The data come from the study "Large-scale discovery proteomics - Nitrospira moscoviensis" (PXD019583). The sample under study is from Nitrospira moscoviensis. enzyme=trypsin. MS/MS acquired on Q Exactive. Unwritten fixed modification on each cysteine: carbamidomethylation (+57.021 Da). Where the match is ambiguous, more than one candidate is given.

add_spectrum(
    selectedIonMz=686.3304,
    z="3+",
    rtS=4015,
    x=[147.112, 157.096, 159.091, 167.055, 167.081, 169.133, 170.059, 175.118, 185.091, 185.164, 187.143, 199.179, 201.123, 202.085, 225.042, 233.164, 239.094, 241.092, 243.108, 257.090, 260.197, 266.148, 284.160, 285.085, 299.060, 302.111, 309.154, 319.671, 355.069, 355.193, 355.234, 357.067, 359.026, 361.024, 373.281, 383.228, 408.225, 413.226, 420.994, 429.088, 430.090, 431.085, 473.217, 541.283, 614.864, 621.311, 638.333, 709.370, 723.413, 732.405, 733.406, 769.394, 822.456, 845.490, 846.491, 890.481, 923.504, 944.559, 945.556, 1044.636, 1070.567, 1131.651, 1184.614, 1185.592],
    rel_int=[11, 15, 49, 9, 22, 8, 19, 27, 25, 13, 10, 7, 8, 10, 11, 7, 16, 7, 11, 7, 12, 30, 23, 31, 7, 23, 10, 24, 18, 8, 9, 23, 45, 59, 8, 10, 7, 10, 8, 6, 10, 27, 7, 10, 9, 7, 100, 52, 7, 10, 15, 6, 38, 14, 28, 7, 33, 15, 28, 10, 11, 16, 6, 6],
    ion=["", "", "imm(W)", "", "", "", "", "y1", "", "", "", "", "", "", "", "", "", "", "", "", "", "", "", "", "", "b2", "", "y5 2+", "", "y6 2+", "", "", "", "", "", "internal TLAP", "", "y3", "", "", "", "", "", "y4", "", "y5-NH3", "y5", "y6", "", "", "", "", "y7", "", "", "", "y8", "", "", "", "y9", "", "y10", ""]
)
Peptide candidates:
- WDLSENQNFTLAPQTHR	very strong
Mass error: -3.3 ppm
Backbone bonds with an ion: 10 of 16
Source protein: Uncharacterized protein (NITMOv2_1173, A0A0K2G9R6)
Location: 95-111
Organism: Nitrospira moscoviensis
Precursor neutral mass: 2055.969 Da
Apparently also in the isolation window: AAPSVVLCQALLK/2 at m/z 685.40, with y1 (147.112), y2 (260.197), y3 (373.281), y6 (732.405), y7 (845.490), y8 (944.559)